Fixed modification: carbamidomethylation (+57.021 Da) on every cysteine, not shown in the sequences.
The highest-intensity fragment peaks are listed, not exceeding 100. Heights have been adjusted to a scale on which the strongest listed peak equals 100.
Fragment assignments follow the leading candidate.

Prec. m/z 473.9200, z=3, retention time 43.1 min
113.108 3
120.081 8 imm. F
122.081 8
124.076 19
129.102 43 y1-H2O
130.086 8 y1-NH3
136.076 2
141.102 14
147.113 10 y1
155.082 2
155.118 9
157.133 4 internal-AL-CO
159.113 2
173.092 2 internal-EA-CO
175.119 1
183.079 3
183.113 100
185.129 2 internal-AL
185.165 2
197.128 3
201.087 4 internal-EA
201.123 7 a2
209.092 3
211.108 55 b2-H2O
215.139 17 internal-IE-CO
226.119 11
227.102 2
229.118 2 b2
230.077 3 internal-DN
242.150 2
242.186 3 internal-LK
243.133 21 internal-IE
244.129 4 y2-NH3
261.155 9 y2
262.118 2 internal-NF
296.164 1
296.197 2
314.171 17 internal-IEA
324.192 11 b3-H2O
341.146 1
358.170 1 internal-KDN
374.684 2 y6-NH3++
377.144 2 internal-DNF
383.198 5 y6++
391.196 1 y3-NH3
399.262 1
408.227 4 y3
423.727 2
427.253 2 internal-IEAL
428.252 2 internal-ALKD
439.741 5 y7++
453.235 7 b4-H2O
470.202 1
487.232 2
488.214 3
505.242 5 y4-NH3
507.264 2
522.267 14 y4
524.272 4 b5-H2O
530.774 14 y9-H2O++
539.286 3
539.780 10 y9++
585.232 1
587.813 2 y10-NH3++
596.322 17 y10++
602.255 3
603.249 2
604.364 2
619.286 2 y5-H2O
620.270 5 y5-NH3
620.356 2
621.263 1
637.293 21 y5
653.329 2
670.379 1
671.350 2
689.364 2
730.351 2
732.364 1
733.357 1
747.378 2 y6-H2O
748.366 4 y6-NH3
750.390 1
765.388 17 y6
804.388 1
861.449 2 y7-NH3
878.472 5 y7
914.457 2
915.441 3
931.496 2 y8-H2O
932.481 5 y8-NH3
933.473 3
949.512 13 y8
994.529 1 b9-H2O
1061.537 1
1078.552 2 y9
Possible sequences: {"(ac)-SVIEALKDNFNK": 0.99}
Elemental formula: C63H102N16O21; Calculated monoisotopic mass: 1418.7405 Da; Share of listed intensity explained: 63%; Backbone bonds with an ion: 10 of 11; Protein match: Ribosome-recycling factor, mitochondrial (MRRF, Q96E11); Order taken from the database: S1-V2

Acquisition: Sample from Homo sapiens. Proteolytic enzyme: trypsin. Spectra were acquired by HCD fragmentation.